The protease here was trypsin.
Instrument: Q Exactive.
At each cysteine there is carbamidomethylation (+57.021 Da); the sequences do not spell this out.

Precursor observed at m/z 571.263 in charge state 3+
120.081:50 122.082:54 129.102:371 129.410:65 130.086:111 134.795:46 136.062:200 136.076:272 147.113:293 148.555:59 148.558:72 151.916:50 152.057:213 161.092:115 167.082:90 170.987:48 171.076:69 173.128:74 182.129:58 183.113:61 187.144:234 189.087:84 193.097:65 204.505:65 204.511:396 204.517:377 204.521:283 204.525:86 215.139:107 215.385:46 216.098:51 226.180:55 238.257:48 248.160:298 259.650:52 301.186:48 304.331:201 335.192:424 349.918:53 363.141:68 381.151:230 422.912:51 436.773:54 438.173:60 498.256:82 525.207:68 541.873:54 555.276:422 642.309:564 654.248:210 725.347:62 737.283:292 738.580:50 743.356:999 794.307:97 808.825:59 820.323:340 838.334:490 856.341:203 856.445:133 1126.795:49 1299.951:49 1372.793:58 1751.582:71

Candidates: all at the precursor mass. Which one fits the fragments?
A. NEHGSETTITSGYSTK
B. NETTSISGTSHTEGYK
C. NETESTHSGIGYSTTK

A (NEHGSETTITSGYSTK). Matching the b and y ions to the spectrum gives 13 for A, 1 for B and 2 for C.

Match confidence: 99%
Peak annotations: 129.102 y1-H2O; 130.086 y1-NH3; 136.076 imm Y; 147.113 y1; 161.092 int TS-CO; 171.076 int TS-H2O; 187.144 int TI-CO; 189.087 int TS; 215.139 int TI; 216.098 a2; 248.160 y2; 335.192 y3; 363.141 b3-H2O; 381.151 b3; 438.173 b4; 498.256 y4; 525.207 b5; 555.276 y5; 642.309 y6; 654.248 b6; 725.347 y7-H2O; 737.283 b7-H2O; 743.356 y7; 838.334 b8-H2O; 856.341 b8; 856.445 y8